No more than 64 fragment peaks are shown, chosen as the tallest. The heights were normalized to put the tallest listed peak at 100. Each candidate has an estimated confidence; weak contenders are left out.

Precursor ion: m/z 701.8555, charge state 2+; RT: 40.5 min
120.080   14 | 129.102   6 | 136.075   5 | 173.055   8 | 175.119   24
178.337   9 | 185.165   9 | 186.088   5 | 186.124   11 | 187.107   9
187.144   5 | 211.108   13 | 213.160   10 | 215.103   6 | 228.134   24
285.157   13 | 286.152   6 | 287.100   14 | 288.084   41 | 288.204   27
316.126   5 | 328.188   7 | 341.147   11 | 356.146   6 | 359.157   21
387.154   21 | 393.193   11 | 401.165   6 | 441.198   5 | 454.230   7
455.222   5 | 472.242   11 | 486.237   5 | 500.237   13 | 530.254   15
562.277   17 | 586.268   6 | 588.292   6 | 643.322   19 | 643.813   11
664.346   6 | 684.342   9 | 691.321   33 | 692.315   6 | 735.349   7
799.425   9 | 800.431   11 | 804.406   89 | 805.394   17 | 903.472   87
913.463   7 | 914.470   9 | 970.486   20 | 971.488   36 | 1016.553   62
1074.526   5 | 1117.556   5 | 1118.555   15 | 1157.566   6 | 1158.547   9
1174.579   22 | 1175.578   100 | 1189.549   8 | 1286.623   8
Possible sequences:
1) GN(deam)DVLVIEC(cam)NLR [98%]
PTMs: deamidation on N2 and carbamidomethylation on C9
Chemical formula: C58H99N17O21S
Theoretical neutral mass: 1401.6922 Da
Intensity explained: 49%
Source protein: Carbamoyl-phosphate synthase [ammonia], mitochondrial (Cps1, Q8C196)
Location: 1248-1259
Taxon: Mus musculus
Observed mass: 1401.696 Da
Order not shown by the fragments: G1-N2, C9-N10
Assigned peaks:
mz,ion
173.055,b2
175.119,y1
185.165,VL-CO internal
187.107,DV-CO internal
213.160,VL internal
215.103,DV internal
228.134,NL internal
288.084,b3
288.204,y2
328.188,DVL internal
359.157,a4
387.154,b4
472.242,a5
500.237,b5
562.277,y4
691.321,y5
804.406,y6
903.472,y7
1016.553,y8

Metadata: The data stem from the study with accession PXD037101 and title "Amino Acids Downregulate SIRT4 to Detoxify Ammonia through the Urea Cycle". Sample from Mus musculus. The sample: material: liver; extract: carbamyl-lysine peptide immunoenrichment. Proteolysis was carried out with trypsin. Mass spectrometer Orbitrap Fusion Lumos, fragmentation HCD.